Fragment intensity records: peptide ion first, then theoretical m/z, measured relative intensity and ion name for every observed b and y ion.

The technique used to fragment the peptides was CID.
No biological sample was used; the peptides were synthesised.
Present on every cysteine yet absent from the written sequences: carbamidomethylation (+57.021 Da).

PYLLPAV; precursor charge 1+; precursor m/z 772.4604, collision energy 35
261.123/0.25 <b2>
286.176/0.16 <y3>
374.207/0.88 <b3>
399.260/0.09 <y4>
487.292/1.00 <b4>
512.344/0.02 <y5>
584.344/0.07 <b5>
655.381/0.19 <b6>

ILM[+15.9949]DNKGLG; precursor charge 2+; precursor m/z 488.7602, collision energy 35
189.123/0.02 <y2>
227.175/0.29 <b2>
244.645/0.02 <y5++>
246.145/0.01 <y3>
374.240/0.13 <y4>
375.676/0.27 <y7++>
394.702/0.06 <b7++>
432.218/0.33 <y8++>
451.244/0.40 <b8++>
603.310/0.35 <y6>
731.376/0.04 <b6>
750.345/1.00 <y7>
788.397/0.19 <b7>
863.429/0.06 <y8>
901.481/0.01 <b8>

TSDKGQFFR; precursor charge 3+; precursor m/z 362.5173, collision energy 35
161.597/0.07 <y2++>
189.087/0.09 <b2>
235.132/0.02 <y3++>
309.148/0.02 <b6++>
322.187/0.04 <y2>
391.719/0.05 <y6++>
449.233/1.00 <y7++>
469.256/0.06 <y3>
492.749/0.84 <y8++>
654.336/0.03 <y5>

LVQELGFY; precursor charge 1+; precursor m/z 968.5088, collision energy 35
341.218/0.02 <b3>
470.261/0.09 <b4>
499.255/0.02 <y4>
583.345/0.19 <b5>
628.298/0.04 <y5>
640.366/0.21 <b6>
756.356/0.10 <y6>
787.435/1.00 <b7>

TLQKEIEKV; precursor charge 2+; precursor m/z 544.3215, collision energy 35
215.139/0.32 <b2>
246.181/0.30 <y2>
343.198/0.11 <b3>
357.213/0.14 <b6++>
375.224/0.16 <y3>
437.256/0.45 <y7++>
471.293/0.14 <b4>
485.782/0.88 <b8++>
488.308/0.30 <y4>
493.798/0.59 <y8++>
600.335/0.23 <b5>
617.350/0.29 <y5>
713.419/0.34 <b6>
745.445/0.59 <y6>
842.462/1.00 <b7>
873.504/0.71 <y7>
970.557/0.11 <b8>

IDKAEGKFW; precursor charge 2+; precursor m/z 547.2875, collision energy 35
205.097/0.27 <y1>
229.118/0.05 <b2>
279.150/0.01 <b5++>
307.661/0.01 <b6++>
333.666/0.03 <y5++>
352.166/0.28 <y2>
357.213/0.08 <b3>
371.708/0.02 <b7++>
428.250/0.17 <b4>
433.232/1.00 <y7++>
445.243/0.34 <b8++>
480.261/0.06 <y3>
490.745/0.40 <y8++>
537.282/0.49 <y4>
557.293/0.10 <b5>
614.314/0.02 <b6>
666.325/0.23 <y5>
737.362/0.42 <y6>
742.409/0.23 <b7>
865.457/0.09 <y7>
889.478/0.32 <b8>
980.484/0.04 <y8>

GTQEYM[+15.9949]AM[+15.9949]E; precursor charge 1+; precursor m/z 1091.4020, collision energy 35
366.133/0.12 <y3>
416.178/0.06 <b4>
513.168/0.28 <y4>
579.241/0.02 <b5>
676.232/0.45 <y5>
726.276/0.38 <b6>
797.313/0.51 <b7>
805.274/0.15 <y6>
933.333/0.24 <y7>
944.349/1.00 <b8>
1034.380/0.02 <y8>